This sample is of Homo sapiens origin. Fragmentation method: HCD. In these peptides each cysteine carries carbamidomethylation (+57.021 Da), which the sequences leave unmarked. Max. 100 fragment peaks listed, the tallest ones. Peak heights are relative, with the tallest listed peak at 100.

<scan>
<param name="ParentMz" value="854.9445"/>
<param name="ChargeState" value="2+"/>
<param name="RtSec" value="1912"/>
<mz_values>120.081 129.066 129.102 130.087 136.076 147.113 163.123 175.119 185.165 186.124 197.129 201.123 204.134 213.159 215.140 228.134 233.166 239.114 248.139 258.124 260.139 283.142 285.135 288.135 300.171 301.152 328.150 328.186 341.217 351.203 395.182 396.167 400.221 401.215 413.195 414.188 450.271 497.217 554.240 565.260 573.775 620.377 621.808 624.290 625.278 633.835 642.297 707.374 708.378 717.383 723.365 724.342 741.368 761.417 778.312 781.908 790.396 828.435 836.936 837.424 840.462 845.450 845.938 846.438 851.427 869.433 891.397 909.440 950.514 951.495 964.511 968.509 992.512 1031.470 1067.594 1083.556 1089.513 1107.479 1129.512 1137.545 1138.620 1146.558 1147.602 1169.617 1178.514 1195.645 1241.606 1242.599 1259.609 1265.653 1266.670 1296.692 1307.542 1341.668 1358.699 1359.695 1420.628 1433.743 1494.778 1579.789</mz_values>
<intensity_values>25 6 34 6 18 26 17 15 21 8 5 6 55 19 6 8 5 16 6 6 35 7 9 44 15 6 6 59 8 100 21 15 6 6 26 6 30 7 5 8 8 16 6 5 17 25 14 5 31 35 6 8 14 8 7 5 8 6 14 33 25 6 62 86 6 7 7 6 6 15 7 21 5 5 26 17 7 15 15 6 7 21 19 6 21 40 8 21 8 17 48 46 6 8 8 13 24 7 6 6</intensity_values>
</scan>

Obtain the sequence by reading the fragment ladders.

Neutral mass 1707.874 Da (precursor m/z 854.9445, 2+).

y series, C-terminal end first, starting from the mass of water plus a proton (19.018):
y1 147.113: +128.095 = K
y2 204.134: +57.021 = G
y3 351.203: +147.069 = F
y4 450.271: +99.068 = V
y6 620.377: +170.106 = a gap (could be A + V, or G + L/I, in either order)
y8 840.462: +220.085 = a gap (could be G + Y, in either order)
y9 968.509: +128.047 = Q
y10 1067.594: +99.085 = V
y11 1138.620: +71.026 = A
y12 1195.645: +57.025 = G
y13 1296.692: +101.047 = T
y14 1433.743: +137.051 = H
Last y -> MH+ (whole peptide): 275.14 = a gap (could be F + Q, or K + M(+15.99), in either order)

We read the b series from the N-terminus, starting from a proton (1.007):
b(n) 413.195: +412.188 = a gap that this step does not resolve
b(n) 642.297: +229.102 = a gap (could be Q + T, in either order)
b(n) 741.368: +99.071 = V
b(n) 869.433: +128.065 = Q
b(n) 1089.513: +220.080 = a gap (could be G + Y, in either order)
b(n) 1259.609: +170.096 = a gap (could be A + V, or G + L/I, in either order)

Reading, N- to C-terminus: {275.14}HTGAVQ{220.080}{170.096}VFGK (unresolved stretches are given as masses).

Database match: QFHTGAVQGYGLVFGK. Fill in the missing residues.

275.14 = QF (calculated 275.127)
220.080 = GY (calculated 220.085)
170.096 = GL (calculated 170.106)
The whole peptide comes to 1707.873 Da, against 1707.874 measured.

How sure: confident, 99%
Identified fragments: 351.203 (y3), 846.438 (prec-NH3^2+), 845.938 (prec-H2O^2+), 204.134 (y2), 1296.692 (y13), 1195.645 (y12), 717.383 (y14^2+), 129.102 (y1-H2O), 708.378 (y14-H2O^2+), 450.271 (y4), 147.113 (y1), 1067.594 (y10), 413.195 (b3), 120.081 (immonium F), 840.462 (y8), 185.165 (int. LV-CO), 395.182 (b3-H2O), 1242.599 (b12-NH3), 968.509 (y9), 213.159 (int. LV), 136.076 (immonium Y), 625.278 (b6-NH3), 239.114 (int. HT), 620.377 (y6), 396.167 (b3-NH3), 951.495 (y9-NH3), 1129.512 (b11-NH3), 642.297 (b6), 741.368 (b7), 1359.695 (b13 isotope), 285.135 (int. FH), 565.260 (b11-NH3^2+), 1358.699 (b13), 1341.668 (b13-NH3), 1241.606 (b12-H2O), 724.342 (b7-NH3), 573.775 (b11^2+), 186.124 (y2-H2O), 228.134 (int. VQ), 1259.609 (b12), 869.433 (b8), 1089.513 (b10), 1433.743 (y14), 497.217 (b4-NH3), 1138.620 (y11), 621.808 (b12-NH3^2+), 130.087 (y1-NH3), 248.139 (a2), 258.124 (b2-H2O), 851.427 (b8-H2O), 723.365 (b7-H2O), 129.066 (int. GA), 554.240 (b5-NH3), 781.908 (y15-H2O^2+), 624.290 (b6-H2O)